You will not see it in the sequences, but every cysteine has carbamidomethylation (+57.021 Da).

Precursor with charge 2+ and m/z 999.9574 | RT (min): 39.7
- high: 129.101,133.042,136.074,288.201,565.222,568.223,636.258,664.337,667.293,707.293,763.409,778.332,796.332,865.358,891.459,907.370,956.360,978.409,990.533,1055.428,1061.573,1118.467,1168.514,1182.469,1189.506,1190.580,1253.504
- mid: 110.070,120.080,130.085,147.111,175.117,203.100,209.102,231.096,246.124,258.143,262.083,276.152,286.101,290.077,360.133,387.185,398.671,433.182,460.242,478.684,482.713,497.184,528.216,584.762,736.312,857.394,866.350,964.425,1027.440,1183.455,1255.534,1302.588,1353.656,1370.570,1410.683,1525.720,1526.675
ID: TEENDGYEAVQVGFGDIR
Match confidence: 99%
Molecular formula: C85H127N23O33
Explained intensity: 26%
Bond coverage: 13 of 17
Fragment assignments: {"imm(F)": 120.080, "imm(Y)": 136.074, "y(1)": 175.117, "a(2)": 203.100, "b(2)": 231.096, "y(2)": 288.201, "b(3)": 360.133, "y(4)": 460.242, "y(6)": 664.337, "y(7)": 763.409, "y(8)": 891.459, "y(9)": 990.533, "y(10)": 1061.573, "y(12)": 1353.656, "y(13)": 1410.683, "y(14)": 1525.720}
Probable second peptide in the scan: HACGAAVECVISDTCIAGM[+15.9949]AEAAACEEK (3+), giving y(1) 147.111, b(2) 209.102, y(2) 276.152, y(4) 565.222, b(6) 568.223, y(5) 636.258, b(7) 667.293, y(6) 707.293, y(7) 778.332, b(8) 796.332, y(8) 907.370, b(9) 956.360, y(9) 978.409, b(10) 1055.428, b(11) 1168.514, y(11) 1182.469, y(12) 1253.504, b(13) 1370.570

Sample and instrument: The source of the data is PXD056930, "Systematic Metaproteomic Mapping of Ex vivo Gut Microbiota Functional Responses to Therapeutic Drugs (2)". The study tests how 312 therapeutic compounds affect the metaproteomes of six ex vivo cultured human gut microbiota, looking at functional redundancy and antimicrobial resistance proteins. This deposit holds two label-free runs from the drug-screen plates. Recorded for this sample: organism: human gut metagenome; material: feces (ex vivo cultured gut microbiota). Peptides were produced with trypsin as the protease. Spectra from Orbitrap Exploris 480, fragmentation method HCD.